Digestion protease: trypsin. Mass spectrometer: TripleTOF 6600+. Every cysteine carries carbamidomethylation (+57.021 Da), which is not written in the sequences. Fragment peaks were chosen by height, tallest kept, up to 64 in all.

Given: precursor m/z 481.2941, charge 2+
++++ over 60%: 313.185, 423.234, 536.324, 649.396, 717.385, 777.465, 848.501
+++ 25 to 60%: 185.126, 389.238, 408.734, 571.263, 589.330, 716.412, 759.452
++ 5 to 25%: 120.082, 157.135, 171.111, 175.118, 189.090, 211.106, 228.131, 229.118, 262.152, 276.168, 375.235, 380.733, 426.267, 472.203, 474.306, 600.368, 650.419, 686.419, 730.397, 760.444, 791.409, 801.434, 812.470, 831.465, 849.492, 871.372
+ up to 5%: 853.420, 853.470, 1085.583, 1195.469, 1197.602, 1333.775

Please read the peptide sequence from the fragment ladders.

Neutral mass 960.574 Da (precursor m/z 481.2941, 2+).

y series, read from the C-terminus, beginning at water plus a proton (19.018):
y1 175.118: +156.100 = R
y2 276.168: +101.050 = T
y3 423.234: +147.066 = F
y4 536.324: +113.090 = L/I
y5 649.396: +113.072 = L/I
y6 777.465: +128.069 = Q
y7 848.501: +71.036 = A
From the last y ion to the intact peptide (MH+): 113.08 = L/I

b ions, from the N-terminus, starting at a proton (1.007):
b2 185.126: +184.119 = perhaps A + L/I (order unknown)
b3 313.185: +128.059 = Q
b4 426.267: +113.082 = L/I
b6 686.419: +260.152 = perhaps F + L/I (order unknown)
Gap from the last b ion to MH+ - H2O: 257.15 = perhaps E + K, or R + T (order unknown)

Peptide match IAQILFTR; calc. mass 960.576 Da. These steps cannot tell L from I.

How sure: secure
Fragment annotation:
  649.396 y5
  313.185 b3
  423.234 y3
  536.324 y4
  848.501 y7
  777.465 y6
  759.452 y6-H2O
  389.238 y6++
  185.126 b2
  426.267 b4
  686.419 b6
  157.135 a2
  120.082 F immonium
  276.168 y2
  831.465 y7-NH3
  175.118 y1
  760.444 y6-NH3